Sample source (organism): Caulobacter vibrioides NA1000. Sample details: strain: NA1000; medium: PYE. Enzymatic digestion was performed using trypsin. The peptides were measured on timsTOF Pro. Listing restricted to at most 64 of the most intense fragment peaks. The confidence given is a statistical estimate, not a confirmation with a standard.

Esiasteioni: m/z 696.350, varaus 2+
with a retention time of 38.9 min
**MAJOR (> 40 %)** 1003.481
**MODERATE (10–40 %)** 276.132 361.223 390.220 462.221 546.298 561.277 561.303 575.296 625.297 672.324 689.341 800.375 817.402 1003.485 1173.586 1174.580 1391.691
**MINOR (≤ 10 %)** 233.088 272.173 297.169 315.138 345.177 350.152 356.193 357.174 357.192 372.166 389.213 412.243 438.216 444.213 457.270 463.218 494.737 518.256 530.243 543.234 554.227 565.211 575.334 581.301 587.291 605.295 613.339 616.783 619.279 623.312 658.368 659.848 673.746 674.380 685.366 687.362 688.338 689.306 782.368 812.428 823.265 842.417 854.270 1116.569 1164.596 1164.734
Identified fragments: y4+ at 462.221 | y5+ at 561.277 | y6+ at 689.341 | y6++ at 345.177 | y7+ at 817.402 | y8+ at 1003.485 | y9+ at 1116.569 | y10+ at 1173.586 | y10++ at 587.291 | b3+ at 276.132 | b4+ at 389.213 | b5+ at 575.296 | y4-H2O+ at 444.213 | y6-NH3+ at 672.324 | y7-NH3+ at 800.375 | a4+ at 361.223 | precursor+ at 1391.691 | internal QQV at 356.193 | internal QVE at 357.174 | internal GIW at 357.192 | y10+ M+1 at 1174.580
Peptide candidates:
- FAGIWQQVEADK - 99%
PTMs: none; Formula: C64H94N16O19; Explained intensity: 47%; Neutral mass: 1390.685 Da; Order not shown by the fragments: F1-A2, E9-K12